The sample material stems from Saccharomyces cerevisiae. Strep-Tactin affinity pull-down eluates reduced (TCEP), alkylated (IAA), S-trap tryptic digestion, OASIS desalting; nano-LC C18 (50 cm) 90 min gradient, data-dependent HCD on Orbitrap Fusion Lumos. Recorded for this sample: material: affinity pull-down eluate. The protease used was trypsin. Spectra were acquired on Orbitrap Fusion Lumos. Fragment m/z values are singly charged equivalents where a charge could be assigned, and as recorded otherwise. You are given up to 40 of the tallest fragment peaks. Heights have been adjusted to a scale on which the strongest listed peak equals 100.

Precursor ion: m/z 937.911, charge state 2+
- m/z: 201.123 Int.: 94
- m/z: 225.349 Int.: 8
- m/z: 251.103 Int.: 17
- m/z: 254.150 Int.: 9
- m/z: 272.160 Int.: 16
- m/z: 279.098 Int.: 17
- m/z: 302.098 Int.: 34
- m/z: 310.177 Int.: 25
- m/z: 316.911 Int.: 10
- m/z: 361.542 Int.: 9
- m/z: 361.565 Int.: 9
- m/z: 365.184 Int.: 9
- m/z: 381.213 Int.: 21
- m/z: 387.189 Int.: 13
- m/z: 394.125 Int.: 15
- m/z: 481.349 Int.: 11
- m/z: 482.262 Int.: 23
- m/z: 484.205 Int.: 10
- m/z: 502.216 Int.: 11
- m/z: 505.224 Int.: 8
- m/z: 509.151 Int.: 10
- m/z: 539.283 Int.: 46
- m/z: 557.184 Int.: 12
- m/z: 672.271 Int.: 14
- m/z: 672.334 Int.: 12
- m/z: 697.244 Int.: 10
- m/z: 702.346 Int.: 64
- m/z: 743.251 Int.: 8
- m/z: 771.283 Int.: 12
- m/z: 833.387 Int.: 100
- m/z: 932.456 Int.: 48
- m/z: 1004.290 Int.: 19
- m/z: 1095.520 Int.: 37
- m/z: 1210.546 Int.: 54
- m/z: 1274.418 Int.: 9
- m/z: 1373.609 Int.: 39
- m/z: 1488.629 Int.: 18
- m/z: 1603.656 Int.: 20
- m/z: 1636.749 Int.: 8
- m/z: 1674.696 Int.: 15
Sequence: SLADDYDYVMYGTAYK (99%)
Molecular formula: C85H119N17O29S | Monoisotopic mass: 1873.8080 Da | Bonds covered: 13 of 15 | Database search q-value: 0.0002 | From protein: DNA-directed RNA polymerases I, II, and III subunit RPABC3 (RPB8, P20436) | Organism: Saccharomyces cerevisiae | Neutral mass: 1873.807 Da
Interpreted peaks:
mz,ion
310.18,y2
381.21,y3
482.26,y4
539.28,y5
702.35,y6
833.39,y7
932.46,y8
1095.52,y9
1210.55,y10
1373.61,y11
1488.63,y12
1603.66,y13
1674.70,y14
201.12,b2
272.16,b3
387.19,b4
502.22,b5
254.15,b3-H2O
484.21,b5-H2O
251.10,DY-CO internal
279.10,DY internal
302.10,ADD internal
394.13,DDY internal
509.15,DDYD internal
557.18,DYDY internal